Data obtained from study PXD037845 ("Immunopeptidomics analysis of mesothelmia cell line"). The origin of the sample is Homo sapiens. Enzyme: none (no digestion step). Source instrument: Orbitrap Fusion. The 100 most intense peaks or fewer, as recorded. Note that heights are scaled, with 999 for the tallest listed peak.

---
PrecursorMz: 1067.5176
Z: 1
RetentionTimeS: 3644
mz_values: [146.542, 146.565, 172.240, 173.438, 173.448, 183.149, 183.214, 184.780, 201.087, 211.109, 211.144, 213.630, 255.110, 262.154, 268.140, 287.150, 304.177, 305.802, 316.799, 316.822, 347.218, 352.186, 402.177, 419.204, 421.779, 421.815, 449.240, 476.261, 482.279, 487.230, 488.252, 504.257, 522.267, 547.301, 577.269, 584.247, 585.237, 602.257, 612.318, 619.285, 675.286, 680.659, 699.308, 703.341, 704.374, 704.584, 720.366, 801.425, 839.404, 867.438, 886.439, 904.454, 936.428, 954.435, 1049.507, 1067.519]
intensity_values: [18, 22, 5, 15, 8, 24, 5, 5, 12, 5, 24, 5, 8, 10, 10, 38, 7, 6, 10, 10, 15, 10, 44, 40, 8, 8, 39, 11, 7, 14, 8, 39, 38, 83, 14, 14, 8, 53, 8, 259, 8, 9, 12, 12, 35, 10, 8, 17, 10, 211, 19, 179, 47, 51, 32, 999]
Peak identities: 352.186 y3; 449.240 y4; 720.366 y6; 867.438 y7; 201.087 b2; 504.257 b4; 619.285 b5; 886.439 b8; 703.341 y6-NH3; 487.230 b4-NH3; 602.257 b5-NH3; 699.308 b6-NH3; 476.261 a4; 1049.507 parent-H2O; 1067.519 parent; 183.149 internal-PL-CO; 211.144 internal-PL; 304.177 internal-FR; 419.204 internal-FRD
Ranked matches:
* AEFRDPLGY (99%)
Mods: none
Chemical formula: C49H70N12O15
Matched intensity: 69%
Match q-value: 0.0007
Measured neutral mass: 1066.510 Da
Stretches of unproven order: A1-E2, L7-G8